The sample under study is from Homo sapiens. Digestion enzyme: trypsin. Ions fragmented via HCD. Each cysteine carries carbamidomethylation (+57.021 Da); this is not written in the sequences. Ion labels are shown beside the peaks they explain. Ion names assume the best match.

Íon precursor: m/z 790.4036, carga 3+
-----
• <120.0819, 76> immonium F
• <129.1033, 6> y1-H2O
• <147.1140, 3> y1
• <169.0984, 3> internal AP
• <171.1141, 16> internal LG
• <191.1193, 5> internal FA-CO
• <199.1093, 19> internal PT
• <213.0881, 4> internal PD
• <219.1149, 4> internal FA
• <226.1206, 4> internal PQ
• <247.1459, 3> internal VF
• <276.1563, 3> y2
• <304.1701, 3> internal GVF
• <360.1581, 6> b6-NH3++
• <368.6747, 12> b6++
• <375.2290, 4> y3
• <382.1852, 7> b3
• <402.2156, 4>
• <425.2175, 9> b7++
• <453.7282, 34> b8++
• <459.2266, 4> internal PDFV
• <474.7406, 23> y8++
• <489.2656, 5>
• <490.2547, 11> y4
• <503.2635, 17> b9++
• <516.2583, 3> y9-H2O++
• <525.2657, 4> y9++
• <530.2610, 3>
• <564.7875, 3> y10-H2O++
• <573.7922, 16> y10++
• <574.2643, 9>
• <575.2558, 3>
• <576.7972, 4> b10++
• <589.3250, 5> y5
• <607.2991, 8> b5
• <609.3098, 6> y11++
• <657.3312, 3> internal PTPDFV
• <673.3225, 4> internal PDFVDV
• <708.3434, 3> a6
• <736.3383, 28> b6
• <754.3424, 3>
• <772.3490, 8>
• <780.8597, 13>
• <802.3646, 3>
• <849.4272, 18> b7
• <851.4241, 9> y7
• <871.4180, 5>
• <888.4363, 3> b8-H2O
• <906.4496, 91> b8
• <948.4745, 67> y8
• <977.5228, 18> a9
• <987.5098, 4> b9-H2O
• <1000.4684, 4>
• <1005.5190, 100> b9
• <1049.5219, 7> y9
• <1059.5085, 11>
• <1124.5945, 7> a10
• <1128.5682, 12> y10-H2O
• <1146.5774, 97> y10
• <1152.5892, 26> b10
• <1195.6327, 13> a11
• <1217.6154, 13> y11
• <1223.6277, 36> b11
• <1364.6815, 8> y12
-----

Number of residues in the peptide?
Residue count: 21.

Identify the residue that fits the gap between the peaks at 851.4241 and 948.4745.
Subtraction gives 97.0504, which matches the residue mass of proline (P) (97.0528).

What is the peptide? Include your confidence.
[Gln->pyro-Glu]-QRNPQELGVFAPTPDFVDVEK
Conf.: 0.99

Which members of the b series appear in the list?
b3, b5, b6, b7, b8, b9, b10 and b11.